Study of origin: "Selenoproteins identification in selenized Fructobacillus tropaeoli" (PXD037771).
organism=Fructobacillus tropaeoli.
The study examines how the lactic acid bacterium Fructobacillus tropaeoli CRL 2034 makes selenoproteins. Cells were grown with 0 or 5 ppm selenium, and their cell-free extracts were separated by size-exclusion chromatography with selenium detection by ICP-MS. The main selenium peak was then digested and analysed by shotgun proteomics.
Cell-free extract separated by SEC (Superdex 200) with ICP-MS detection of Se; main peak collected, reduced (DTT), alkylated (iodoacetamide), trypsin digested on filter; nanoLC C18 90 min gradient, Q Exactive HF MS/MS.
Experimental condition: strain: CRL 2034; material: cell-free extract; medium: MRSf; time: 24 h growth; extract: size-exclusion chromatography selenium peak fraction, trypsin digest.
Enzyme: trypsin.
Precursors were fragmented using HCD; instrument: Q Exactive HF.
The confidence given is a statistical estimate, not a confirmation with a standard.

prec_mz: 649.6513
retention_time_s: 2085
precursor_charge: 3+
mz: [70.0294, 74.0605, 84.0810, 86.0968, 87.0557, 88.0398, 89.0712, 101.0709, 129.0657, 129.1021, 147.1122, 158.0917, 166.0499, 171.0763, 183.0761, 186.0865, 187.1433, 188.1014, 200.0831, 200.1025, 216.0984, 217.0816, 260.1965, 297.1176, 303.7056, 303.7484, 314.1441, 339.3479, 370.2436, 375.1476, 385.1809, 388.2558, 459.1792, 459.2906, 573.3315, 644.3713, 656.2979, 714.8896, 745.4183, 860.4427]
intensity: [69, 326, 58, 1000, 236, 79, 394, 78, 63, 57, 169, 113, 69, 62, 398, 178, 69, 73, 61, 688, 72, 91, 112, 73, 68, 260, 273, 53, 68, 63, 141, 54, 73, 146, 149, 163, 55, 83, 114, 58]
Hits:
#1 AQNAGTDTLNTDTANAQLK (confidence 0.99)
Calculated mass: 1945.9341 Da
Explained intensity: 79%
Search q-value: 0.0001
Measured neutral mass: 1945.932 Da
What each peak is: y1+ (147.1122) | y1++ (74.0605) | y2+ (260.1965) | y3+ (388.2558) | y4+ (459.2906) | y5+ (573.3315) | y6+ (644.3713) | y7+ (745.4183) | y8+ (860.4427) | b2+ (200.1025) | b3+ (314.1441) | b4+ (385.1809) | y1-H2O+ (129.1021) | y3-H2O+ (370.2436) | b2-NH3+ (183.0761) | b3-NH3+ (297.1176) | int AG (129.0657) | int NA-CO (158.0917) | int NA (186.0865) | int NT-CO (188.1014) | int NT (216.0984) | int TD (217.0816) | int GTDT (375.1476) | immonium K-NH3 (84.0810) | immonium L/I (86.0968) | immonium N (87.0557) | immonium D (88.0398) | immonium Q (101.0709)